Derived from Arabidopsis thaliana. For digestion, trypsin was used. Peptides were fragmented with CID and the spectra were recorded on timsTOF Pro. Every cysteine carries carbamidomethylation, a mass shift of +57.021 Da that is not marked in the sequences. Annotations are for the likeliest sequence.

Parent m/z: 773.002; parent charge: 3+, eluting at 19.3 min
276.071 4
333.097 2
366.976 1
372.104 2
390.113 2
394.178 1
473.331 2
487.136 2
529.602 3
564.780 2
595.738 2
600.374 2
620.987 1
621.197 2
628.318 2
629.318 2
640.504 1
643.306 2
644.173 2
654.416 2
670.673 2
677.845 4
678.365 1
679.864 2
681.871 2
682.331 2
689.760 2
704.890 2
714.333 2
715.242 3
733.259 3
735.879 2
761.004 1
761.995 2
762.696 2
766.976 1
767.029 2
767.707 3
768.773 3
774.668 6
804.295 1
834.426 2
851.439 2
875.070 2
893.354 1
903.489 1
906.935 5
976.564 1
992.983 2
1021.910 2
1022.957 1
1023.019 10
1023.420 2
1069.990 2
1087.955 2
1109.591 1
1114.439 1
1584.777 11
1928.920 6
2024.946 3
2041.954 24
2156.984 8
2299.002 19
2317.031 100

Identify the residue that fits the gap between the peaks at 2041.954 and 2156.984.
The separation is 115.030, consistent with aspartate (D) at residue mass 115.027.

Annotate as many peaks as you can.
b2 = 276.071, b3 = 333.097, b4-H2O = 372.104, b4 = 390.113, b5-H2O = 487.136, y5 = 600.374, y11++ = 628.318, y12++ = 677.845, b7-H2O = 715.242, b7 = 733.259, y8 = 903.489, y16++ = 906.935, y18++ = 992.983, b19++ = 1021.910, y20-H2O++ = 1069.990, y10-H2O = 1109.591, y14 = 1584.777, y19-NH3 = 2024.946, y19 = 2041.954, y20 = 2156.984

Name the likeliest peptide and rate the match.
CDGGDDIDDVQSHSTDEPVKK
Match confidence: 0.99
Not ruled out: none